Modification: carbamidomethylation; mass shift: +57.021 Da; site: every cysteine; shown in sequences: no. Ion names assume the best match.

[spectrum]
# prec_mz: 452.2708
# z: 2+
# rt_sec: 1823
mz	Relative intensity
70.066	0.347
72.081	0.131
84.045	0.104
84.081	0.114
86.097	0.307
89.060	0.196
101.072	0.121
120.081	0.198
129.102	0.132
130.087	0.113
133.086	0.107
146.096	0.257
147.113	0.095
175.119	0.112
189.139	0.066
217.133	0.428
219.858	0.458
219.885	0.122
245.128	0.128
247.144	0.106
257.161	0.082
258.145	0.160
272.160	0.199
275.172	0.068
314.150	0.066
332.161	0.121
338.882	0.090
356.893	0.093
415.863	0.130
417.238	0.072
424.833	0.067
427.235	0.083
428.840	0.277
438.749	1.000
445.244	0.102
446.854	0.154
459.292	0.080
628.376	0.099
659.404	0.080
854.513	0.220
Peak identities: y1 +K = 147.113; y2 +Q = 275.172; y4 +AL = 459.292; y6 +SL = 659.404; b2 +(+26)-FA = 245.128; b3 +S = 332.161; b4 +L = 445.244; y1-H2O = 129.102; y1-NH3 = 130.087; y2-H2O = 257.161; y2-NH3 = 258.145; b3-H2O = 314.150; b4-H2O = 427.235; a1 = 146.096; a2 = 217.133; internal-ASL = 272.160; Imm-Q-NH3 = 84.045; Imm-K-NH3 = 84.081; Imm-L/I = 86.097; Imm-Q = 101.072; Imm-F = 120.081
Candidates, best first: {"(+26)-FASLALQK": "fairly high, 90%"}
Modifications: an acetaldehyde adduct on the N-terminus
Precursor error: +5.0 ppm
Share of listed intensity explained: 44%
Bond coverage: 5 of 7
Protein: 60S ribosomal protein L24, putative (PF3D7_1309100, Q8IEM3)
Position in protein: 43-50
Species: Plasmodium falciparum
Order not fixed by the main ion series: F1-A2, A5-L6

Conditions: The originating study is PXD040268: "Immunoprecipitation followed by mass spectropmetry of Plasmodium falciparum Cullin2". The sample is from Plasmodium falciparum 3D7. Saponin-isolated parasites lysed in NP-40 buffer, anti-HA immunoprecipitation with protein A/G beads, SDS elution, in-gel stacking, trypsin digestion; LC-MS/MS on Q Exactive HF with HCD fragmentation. Sample conditions: material: asexual blood-stage parasites (saponin-isolated); extract: anti-HA immunoprecipitate. The digest was prepared with trypsin. Fragmentation: HCD; instrument: Q Exactive HF.